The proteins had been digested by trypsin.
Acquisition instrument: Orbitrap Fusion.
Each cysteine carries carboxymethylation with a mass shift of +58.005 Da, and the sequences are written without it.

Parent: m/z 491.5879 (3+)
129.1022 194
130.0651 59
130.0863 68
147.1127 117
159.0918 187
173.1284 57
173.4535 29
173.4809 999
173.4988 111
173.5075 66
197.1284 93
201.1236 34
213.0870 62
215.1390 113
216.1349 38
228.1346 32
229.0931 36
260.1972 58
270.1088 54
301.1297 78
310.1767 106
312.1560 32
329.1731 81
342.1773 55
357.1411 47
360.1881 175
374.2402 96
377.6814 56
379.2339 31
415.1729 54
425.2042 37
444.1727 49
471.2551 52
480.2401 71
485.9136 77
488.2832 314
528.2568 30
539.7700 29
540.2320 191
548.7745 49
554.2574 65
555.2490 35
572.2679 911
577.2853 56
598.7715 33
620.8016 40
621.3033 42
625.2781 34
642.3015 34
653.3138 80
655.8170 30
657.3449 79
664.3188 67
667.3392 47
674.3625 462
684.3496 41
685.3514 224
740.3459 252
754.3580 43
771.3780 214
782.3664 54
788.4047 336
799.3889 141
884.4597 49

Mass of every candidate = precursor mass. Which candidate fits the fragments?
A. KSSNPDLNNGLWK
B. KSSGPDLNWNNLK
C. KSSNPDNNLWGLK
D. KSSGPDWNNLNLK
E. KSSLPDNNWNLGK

Option B. Series b and y, matched ions: 2 for A, 11 for B, 3 for C, 6 for D and 2 for E.

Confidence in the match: 99%
Fragment matches:
147.1127: y1 +K
260.1972: y2 +L
374.2402: y3 +N
488.2832: y4 +N
674.3625: y5 +W
788.4047: y6 +N
216.1349: b2 +KS
360.1881: b4 +SG
572.2679: b6 +PD
685.3514: b7 +L
799.3889: b8 +N
129.1022: y1-H2O
130.0863: y1-NH3
471.2551: y4-NH3
329.1731: y5-NH3²⁺
771.3780: y6-NH3
884.4597: y7-NH3
548.7745: y9-NH3²⁺
577.2853: y10-NH3²⁺
620.8016: y11-NH3²⁺
664.3188: y12-NH3²⁺
342.1773: b4-H2O
554.2574: b6-H2O
667.3392: b7-H2O
782.3664: b8-NH3
598.7715: b11-NH3²⁺
485.9136: precursor-NH3³⁺
213.0870: internal PD
228.1346: internal LN
229.0931: internal NN
270.1088: internal GPD
301.1297: internal NW
357.1411: internal SGPD
415.1729: internal NWN
528.2568: internal LNWN
159.0918: immonium W
621.3033: y11-NH3²⁺+i